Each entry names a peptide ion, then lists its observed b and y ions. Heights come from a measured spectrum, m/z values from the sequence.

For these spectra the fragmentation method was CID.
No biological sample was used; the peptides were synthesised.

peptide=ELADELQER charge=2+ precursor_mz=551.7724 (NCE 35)
[175.119,1100] [y1]
[243.134,1100] [b2]
[304.162,5800] [y2]
[314.171,400] [b3]
[395.190,900] [y6(2+)]
[429.198,700] [b4]
[430.709,3601] [y7(2+)]
[432.220,9999] [y3]
[487.251,500] [y8(2+)]
[545.304,7299] [y4]
[558.241,100] [b5]
[671.325,700] [b6]
[674.347,5400] [y5]
[789.374,5800] [y6]
[799.383,400] [b7]
[860.411,5497] [y7]
[928.426,500] [b8]
[973.495,100] [y8]

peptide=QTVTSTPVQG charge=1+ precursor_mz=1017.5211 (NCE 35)
[400.219,9999] [y4]
[430.230,400] [b4]
[501.267,2400] [y5]
[517.262,100] [b5]
[588.299,900] [y6]
[618.309,1999] [b6]
[689.346,2199] [y7]
[788.415,1300] [y8]
[814.430,800] [b8]
[889.463,1000] [y9]
[942.489,1899] [b9]

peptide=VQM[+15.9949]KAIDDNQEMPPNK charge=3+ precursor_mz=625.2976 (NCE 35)
[228.134,702] [b2]
[344.197,175] [b6(2+)]
[358.208,702] [y3]
[375.170,526] [b3]
[401.710,351] [b7(2+)]
[422.205,526] [y7(2+)]
[455.261,9999] [y4]
[459.223,526] [b8(2+)]
[479.227,526] [y8(2+)]
[503.265,5966] [b4]
[516.245,1053] [b9(2+)]
[536.740,526] [y9(2+)]
[574.302,702] [b5]
[580.274,4035] [b10(2+)]
[586.302,4560] [y5]
[594.253,1578] [y10(2+)]
[644.796,4736] [b11(2+)]
[650.796,526] [y11(2+)]
[686.314,351] [y12(2+)]
[687.386,1578] [b6]
[710.316,7016] [b12(2+)]
[715.344,3684] [y6]
[750.362,877] [y13(2+)]
[758.842,351] [b13(2+)]
[802.413,526] [b7]
[807.369,351] [b14(2+)]
[823.879,3859] [y14(2+)]
[843.403,877] [y7]
[864.390,1754] [b15(2+)]
[887.909,526] [y15(2+)]
[917.440,877] [b8]
[957.446,175] [y8]
[1031.483,351] [b9]
[1072.473,175] [y9]

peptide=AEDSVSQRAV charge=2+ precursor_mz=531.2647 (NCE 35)
[189.123,600] [y2]
[201.087,1200] [b2]
[316.114,1300] [b3]
[345.224,1300] [y3]
[373.711,200] [y7(2+)]
[403.146,600] [b4]
[431.225,900] [y8(2+)]
[437.207,600] [b8(2+)]
[473.283,7299] [y4]
[495.746,800] [y9(2+)]
[502.214,3501] [b5]
[560.315,9999] [y5]
[589.246,500] [b6]
[659.383,1300] [y6]
[717.305,400] [b7]
[746.416,1500] [y7]
[861.442,2600] [y8]
[873.406,800] [b8]
[944.443,600] [b9]

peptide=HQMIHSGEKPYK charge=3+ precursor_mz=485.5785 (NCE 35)
[266.125,2666] [b2]
[310.176,4665] [y2]
[324.158,8666] [b5(2+)]
[367.674,3999] [b6(2+)]
[397.165,1999] [b3]
[404.714,4665] [y7(2+)]
[407.229,1999] [y3]
[460.706,1999] [b8(2+)]
[510.249,6664] [b4]
[524.753,1999] [b9(2+)]
[535.324,1333] [y4]
[595.305,6000] [y10(2+)]
[647.308,2666] [b5]
[654.811,9330] [b11(2+)]
[659.335,8666] [y11(2+)]
[664.366,9999] [y5]
[721.388,3332] [y6]
[791.362,1333] [b7]
[808.420,6664] [y7]
[1048.499,666] [b9]

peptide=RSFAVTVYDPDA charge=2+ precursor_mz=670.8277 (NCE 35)
[205.082,100] [y2]
[302.135,6000] [y3]
[381.219,100] [b7(2+)]
[391.209,100] [b3]
[417.162,3999] [y4]
[462.246,500] [b4]
[462.751,200] [b8(2+)]
[520.264,400] [b9(2+)]
[561.314,5497] [b5]
[568.790,1200] [b10(2+)]
[580.225,3999] [y5]
[626.304,1800] [b11(2+)]
[662.362,3501] [b6]
[679.293,500] [y6]
[761.430,7499] [b7]
[780.341,3999] [y7]
[879.409,400] [y8]
[924.494,6601] [b8]
[950.447,100] [y9]
[1039.521,9999] [b9]

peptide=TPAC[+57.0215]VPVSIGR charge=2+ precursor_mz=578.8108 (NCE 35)
[175.119,100] [y1]
[199.108,400] [b2]
[232.140,700] [y2]
[270.145,600] [b3]
[345.224,200] [y3]
[364.227,100] [y7(2+)]
[430.175,1100] [b4]
[432.257,700] [y4]
[479.761,300] [y9(2+)]
[528.287,2700] [y10(2+)]
[529.244,2900] [b5]
[531.325,300] [y5]
[628.378,9999] [y6]
[725.365,300] [b7]
[727.446,2700] [y7]
[887.477,1800] [y8]
[925.481,200] [b9]
[958.514,1600] [y9]
[982.503,100] [b10]

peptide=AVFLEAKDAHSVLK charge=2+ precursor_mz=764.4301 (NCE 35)
[260.197,1034] [y2]
[318.181,2585] [b3]
[359.265,690] [y3]
[431.265,1034] [b4]
[446.297,2241] [y4]
[484.780,690] [y9(2+)]
[541.785,862] [b10(2+)]
[549.301,517] [y10(2+)]
[560.308,1723] [b5]
[583.356,1897] [y5]
[585.301,2241] [b11(2+)]
[605.843,2069] [y11(2+)]
[631.345,2069] [b6]
[634.835,2585] [b12(2+)]
[654.393,4826] [y6]
[679.377,9999] [y12(2+)]
[691.377,4311] [b13(2+)]
[728.912,517] [y13(2+)]
[769.420,1034] [y7]
[874.467,4482] [b8]
[897.515,4655] [y8]
[945.504,1379] [b9]
[968.552,7070] [y9]
[1082.563,2932] [b10]
[1097.595,5346] [y10]
[1169.595,862] [b11]
[1210.679,1551] [y11]
[1268.663,2759] [b12]
[1357.747,690] [y12]
[1381.747,1034] [b13]

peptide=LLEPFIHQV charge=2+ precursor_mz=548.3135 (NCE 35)
[227.175,3701] [b2]
[246.145,300] [y2]
[248.648,300] [y4(2+)]
[322.182,200] [y5(2+)]
[356.218,3899] [b3]
[370.708,600] [y6(2+)]
[383.204,2600] [y3]
[425.745,2400] [b7(2+)]
[435.229,3100] [y7(2+)]
[453.271,300] [b4]
[489.774,8100] [b8(2+)]
[491.771,1100] [y8(2+)]
[496.288,800] [y4]
[600.339,200] [b5]
[643.356,600] [y5]
[713.423,1300] [b6]
[740.409,9999] [y6]
[850.482,700] [b7]
[869.452,3999] [y7]
[978.541,500] [b8]
[982.536,400] [y8]

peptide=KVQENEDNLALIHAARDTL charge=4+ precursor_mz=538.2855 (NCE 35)
[228.171,600] [b2]
[300.161,200] [b5(2+)]
[337.198,100] [y9(3+)]
[356.229,1899] [b3]
[360.877,200] [y10(3+)]
[364.682,700] [b6(2+)]
[392.209,3200] [y7(2+)]
[398.572,900] [y11(3+)]
[422.196,1700] [b7(2+)]
[436.586,800] [y12(3+)]
[448.751,2700] [y8(2+)]
[479.217,3601] [b8(2+)]
[485.272,1100] [b4]
[502.263,200] [b13(3+)]
[504.278,1300] [y4]
[505.293,9999] [y9(2+)]
[517.942,1200] [y14(3+)]
[525.942,2400] [b14(3+)]
[540.812,1300] [y10(2+)]
[549.621,200] [b15(3+)]
[555.957,600] [y15(3+)]
[571.278,1100] [b10(2+)]
[575.315,1200] [y5]
[597.354,3701] [y11(2+)]
[599.315,1999] [b5]
[601.655,300] [b16(3+)]
[627.820,700] [b11(2+)]
[641.657,600] [y17(3+)]
[646.352,3899] [y6]
[654.375,6801] [y12(2+)]
[673.680,400] [b18(3+)]
[674.680,1999] [y18(3+)]
[684.362,200] [b12(2+)]
[711.889,3601] [y13(2+)]
[728.357,700] [b6]
[776.410,500] [y14(2+)]
[783.411,1400] [y7]
[843.384,700] [b7]
[896.495,300] [y8]
[897.953,200] [y16(2+)]
[957.427,1500] [b8]
[959.492,200] [b17(2+)]

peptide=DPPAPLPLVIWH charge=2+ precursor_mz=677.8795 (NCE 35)
[213.087,300] [b2]
[310.140,1400] [b3]
[342.156,600] [y2]
[381.177,5698] [b4]
[439.268,100] [y7(2+)]
[455.240,800] [y3]
[478.230,200] [b5]
[487.795,1200] [y8(2+)]
[523.313,100] [y9(2+)]
[554.309,400] [y4]
[571.840,7402] [y10(2+)]
[591.314,1500] [b6]
[620.366,2199] [y11(2+)]
[667.393,100] [y5]
[688.366,100] [b7]
[764.445,1899] [y6]
[801.451,300] [b8]
[877.529,200] [y7]
[900.519,800] [b9]
[974.582,9999] [y8]
[1013.603,600] [b10]
[1045.619,900] [y9]
[1142.672,3401] [y10]
[1199.682,300] [b11]

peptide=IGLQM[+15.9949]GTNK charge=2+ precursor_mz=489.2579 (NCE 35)
[147.113,769] [y1]
[171.113,1230] [b2]
[261.156,2461] [y2]
[284.197,1692] [b3]
[347.663,1384] [y6(2+)]
[362.203,769] [y3]
[404.205,9999] [y7(2+)]
[412.255,2461] [b4]
[419.225,4152] [y4]
[432.716,2461] [y8(2+)]
[559.291,1230] [b5]
[566.260,6616] [y5]
[616.312,461] [b6]
[694.319,7074] [y6]
[717.360,1077] [b7]
[807.403,2614] [y7]
[831.403,2768] [b8]
[864.424,7690] [y8]